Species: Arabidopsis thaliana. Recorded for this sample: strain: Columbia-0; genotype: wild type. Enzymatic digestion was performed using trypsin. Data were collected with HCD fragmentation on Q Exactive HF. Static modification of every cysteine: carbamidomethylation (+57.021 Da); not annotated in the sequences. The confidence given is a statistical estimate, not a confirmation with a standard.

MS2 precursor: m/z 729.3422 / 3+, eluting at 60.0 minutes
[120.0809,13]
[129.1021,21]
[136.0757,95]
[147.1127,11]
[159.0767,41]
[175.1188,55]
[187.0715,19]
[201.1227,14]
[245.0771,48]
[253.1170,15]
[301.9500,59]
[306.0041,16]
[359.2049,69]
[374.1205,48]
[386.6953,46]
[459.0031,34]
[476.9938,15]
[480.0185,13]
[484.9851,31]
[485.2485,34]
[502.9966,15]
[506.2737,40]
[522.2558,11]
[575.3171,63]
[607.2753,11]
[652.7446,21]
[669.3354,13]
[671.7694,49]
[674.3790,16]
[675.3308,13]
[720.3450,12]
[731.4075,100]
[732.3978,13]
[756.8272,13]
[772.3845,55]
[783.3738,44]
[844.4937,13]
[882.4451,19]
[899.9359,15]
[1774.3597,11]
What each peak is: Y immonium 136.0757 | a2+ 159.0767 | y1+ 175.1188 | b2+ 187.0715 | y5+ 575.3171 | b12++ 671.7694 | y6+ 674.3790 | y7+ 731.4075 | b14++ 756.8272 | y8+ 844.4937 | y16++ 899.9359
Best match: GENSYSHHLDSDIGVSVVDR
Estimated confidence: probable, 90%
Modified residues: none
Formula: C91H140N28O35
Mass error: +0.5 ppm
Intensity explained: 39%
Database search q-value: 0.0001
Residues the ladder does not order: G1-E2, N3-S4, Y5-D12, S16-D19